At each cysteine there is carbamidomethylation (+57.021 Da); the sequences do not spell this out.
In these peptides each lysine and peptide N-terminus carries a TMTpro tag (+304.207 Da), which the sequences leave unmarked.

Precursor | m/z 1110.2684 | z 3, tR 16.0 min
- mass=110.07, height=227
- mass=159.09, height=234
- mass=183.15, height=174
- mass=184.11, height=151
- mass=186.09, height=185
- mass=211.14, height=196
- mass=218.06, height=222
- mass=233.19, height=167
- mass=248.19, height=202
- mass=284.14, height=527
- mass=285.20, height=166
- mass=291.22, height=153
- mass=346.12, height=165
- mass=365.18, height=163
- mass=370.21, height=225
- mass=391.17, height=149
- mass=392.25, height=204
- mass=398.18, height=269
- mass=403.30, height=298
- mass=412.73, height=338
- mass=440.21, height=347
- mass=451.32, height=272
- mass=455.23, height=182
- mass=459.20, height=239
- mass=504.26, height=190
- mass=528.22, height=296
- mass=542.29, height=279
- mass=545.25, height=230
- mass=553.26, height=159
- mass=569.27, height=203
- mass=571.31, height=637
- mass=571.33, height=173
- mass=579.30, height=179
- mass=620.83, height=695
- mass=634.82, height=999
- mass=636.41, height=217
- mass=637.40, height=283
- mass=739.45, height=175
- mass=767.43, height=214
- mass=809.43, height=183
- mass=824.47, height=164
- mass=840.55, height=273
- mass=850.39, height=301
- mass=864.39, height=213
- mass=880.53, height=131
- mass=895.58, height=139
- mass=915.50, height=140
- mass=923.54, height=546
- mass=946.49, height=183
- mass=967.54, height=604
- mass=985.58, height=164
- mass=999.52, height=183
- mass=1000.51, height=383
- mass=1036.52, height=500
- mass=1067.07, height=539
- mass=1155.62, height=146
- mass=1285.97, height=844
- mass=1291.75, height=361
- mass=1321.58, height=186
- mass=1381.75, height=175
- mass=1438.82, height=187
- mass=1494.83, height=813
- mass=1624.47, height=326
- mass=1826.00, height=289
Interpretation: HEPVGVCGQIIPWNFPLLMQAWK
Match probability: 99%
Modifications: only the fixed ones
Monoisotopic mass: 3327.7910 Da
Error: -2.3 ppm
Share of listed intensity explained: 34%
Bonds covered: 12 of 22
Source protein: Aldehyde dehydrogenase, mitochondrial (ALDH2, P05091)
Protein positions: 173-195
Organism: Homo sapiens
Stretches of unproven order: H1-E2, P3-V4, G8-Q9, P12-N14, F15-L18, M19-A21
Fragment ions:
- mass=110.07, height=227 <imm(H)>
- mass=159.09, height=234 <imm(W)>
- mass=183.15, height=174 <unassigned>
- mass=184.11, height=151 <unassigned>
- mass=186.09, height=185 <unassigned>
- mass=211.14, height=196 <unassigned>
- mass=218.06, height=222 <unassigned>
- mass=233.19, height=167 <unassigned>
- mass=248.19, height=202 <unassigned>
- mass=284.14, height=527 <unassigned>
- mass=285.20, height=166 <unassigned>
- mass=291.22, height=153 <unassigned>
- mass=346.12, height=165 <unassigned>
- mass=365.18, height=163 <unassigned>
- mass=370.21, height=225 <unassigned>
- mass=391.17, height=149 <unassigned>
- mass=392.25, height=204 <unassigned>
- mass=398.18, height=269 <unassigned>
- mass=403.30, height=298 <unassigned>
- mass=412.73, height=338 <b5(2+)>
- mass=440.21, height=347 <unassigned>
- mass=451.32, height=272 <y1>
- mass=455.23, height=182 <unassigned>
- mass=459.20, height=239 <unassigned>
- mass=504.26, height=190 <unassigned>
- mass=528.22, height=296 <unassigned>
- mass=542.29, height=279 <b7(2+)>
- mass=545.25, height=230 <int PWNF>
- mass=553.26, height=159 <unassigned>
- mass=569.27, height=203 <unassigned>
- mass=571.31, height=637 <b2>
- mass=571.33, height=173 <unassigned>
- mass=579.30, height=179 <unassigned>
- mass=620.83, height=695 <unassigned>
- mass=634.82, height=999 <b9(2+)>
- mass=636.41, height=217 <unassigned>
- mass=637.40, height=283 <y2>
- mass=739.45, height=175 <unassigned>
- mass=767.43, height=214 <b4>
- mass=809.43, height=183 <unassigned>
- mass=824.47, height=164 <b5>
- mass=840.55, height=273 <unassigned>
- mass=850.39, height=301 <unassigned>
- mass=864.39, height=213 <unassigned>
- mass=880.53, height=131 <unassigned>
- mass=895.58, height=139 <unassigned>
- mass=915.50, height=140 <unassigned>
- mass=923.54, height=546 <b6>
- mass=946.49, height=183 <b14(2+)>
- mass=967.54, height=604 <y5>
- mass=985.58, height=164 <unassigned>
- mass=999.52, height=183 <unassigned>
- mass=1000.51, height=383 <unassigned>
- mass=1036.52, height=500 <unassigned>
- mass=1067.07, height=539 <unassigned>
- mass=1155.62, height=146 <unassigned>
- mass=1285.97, height=844 <unassigned>
- mass=1291.75, height=361 <unassigned>
- mass=1321.58, height=186 <unassigned>
- mass=1381.75, height=175 <b10>
- mass=1438.82, height=187 <unassigned>
- mass=1494.83, height=813 <b11>
- mass=1624.47, height=326 <unassigned>
- mass=1826.00, height=289 <unassigned>

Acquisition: Taxon: Homo sapiens. Sample details: run type: fraction series; material: spinal cord tissue; extract: high-pH reversed-phase peptide fraction; fraction: 55. Proteins were cut into peptides with trypsin. How were the spectra acquired? On Orbitrap Astral, using HCD.